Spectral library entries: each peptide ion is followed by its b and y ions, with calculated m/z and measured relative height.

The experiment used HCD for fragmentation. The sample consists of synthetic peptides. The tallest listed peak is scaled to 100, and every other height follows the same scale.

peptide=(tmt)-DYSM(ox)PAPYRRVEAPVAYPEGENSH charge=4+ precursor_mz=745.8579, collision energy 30
156.08 : 100 y1
243.11 : 27 y2
345.20 : 5 b1
357.15 : 11 y3
385.16 : 15 y7 2+
466.69 : 4 y8 2+
543.22 : 11 y5
570.95 : 11 b12 3+
594.63 : 5 b13 3+
595.29 : 4 b3
660.01 : 5 b15 3+
672.26 : 2 y6
683.69 : 13 b16 3+
738.04 : 24 b17 3+
742.33 : 9 b4
747.03 : 2 y20 3+
769.31 : 16 y7
813.41 : 9 b19 3+
832.41 : 4 b20 3+
875.43 : 11 b21 3+
913.44 : 13 b22 3+
932.37 : 2 y8
942.45 : 15 b23 3+

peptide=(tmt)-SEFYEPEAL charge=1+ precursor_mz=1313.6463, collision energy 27
317.20 : 2 b1
429.23 : 5 y4
446.24 : 8 b2
593.31 : 14 b3
756.38 : 21 b4
885.42 : 100 b5
982.47 : 3 b6
1111.51 : 13 b7
1182.55 : 15 b8

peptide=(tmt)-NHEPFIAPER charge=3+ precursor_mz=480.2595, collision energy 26
175.12 : 10 y1
201.11 : 2 y3 2+
241.14 : 29 b2 2+
305.66 : 82 b3 2+
344.21 : 10 b1
354.19 : 45 b4 2+
366.71 : 2 y6 2+
401.21 : 31 y3
415.23 : 95 y7 2+
427.72 : 42 b5 2+
472.25 : 62 y4
481.27 : 54 b2
484.26 : 11 b6 2+
519.78 : 5 b7 2+
585.34 : 71 y5
610.31 : 100 b3
732.40 : 32 y6
829.46 : 78 y7
854.44 : 6 b5

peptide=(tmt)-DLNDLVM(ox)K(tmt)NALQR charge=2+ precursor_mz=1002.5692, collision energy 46
175.12 : 34 y1
303.18 : 6 y2
345.20 : 80 b1
416.26 : 5 y3
458.28 : 14 b2
479.80 : 1 y6 2+
487.30 : 9 y4
572.32 : 18 b3
601.34 : 7 y5
687.35 : 100 b4
800.44 : 25 b5
899.50 : 12 b6
958.60 : 7 y6

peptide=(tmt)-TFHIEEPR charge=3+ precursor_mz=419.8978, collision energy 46
175.12 : 55 y1
272.17 : 83 y2
308.18 : 3 b3 2+
331.22 : 100 b1
401.21 : 4 y3
478.29 : 58 b2
530.26 : 12 y4
615.35 : 7 b3
643.34 : 7 y5

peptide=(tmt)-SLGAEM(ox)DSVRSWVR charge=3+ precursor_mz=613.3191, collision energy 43
175.12 : 100 y1
274.19 : 5 y2
317.20 : 29 b1
352.20 : 3 y5 2+
401.74 : 7 y6 2+
430.29 : 14 b2
445.25 : 67 y7 2+
460.27 : 11 y3
487.31 : 43 b3
502.77 : 7 y8 2+
547.30 : 25 y4
558.34 : 42 b4
687.39 : 33 b5
889.50 : 2 y7

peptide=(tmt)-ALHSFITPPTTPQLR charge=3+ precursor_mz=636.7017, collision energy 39
175.12 : 9 y1
257.16 : 2 y4 2+
276.18 : 67 b3 2+
288.20 : 2 y2
301.21 : 17 b1
319.69 : 100 b4 2+
393.23 : 25 b5 2+
406.73 : 14 y7 2+
414.29 : 51 b2
449.77 : 4 b6 2+
455.26 : 24 y8 2+
500.29 : 1 b7 2+
513.31 : 19 y4
551.35 : 26 b3
597.35 : 2 b9 2+
614.36 : 9 y5
638.38 : 27 b4
698.40 : 1 b11 2+
715.41 : 13 y6
785.45 : 12 b5
812.46 : 43 y7
867.49 : 2 b14 2+
898.53 : 5 b6
909.52 : 45 y8
999.58 : 1 b7
1010.56 : 10 y9
1123.65 : 3 y10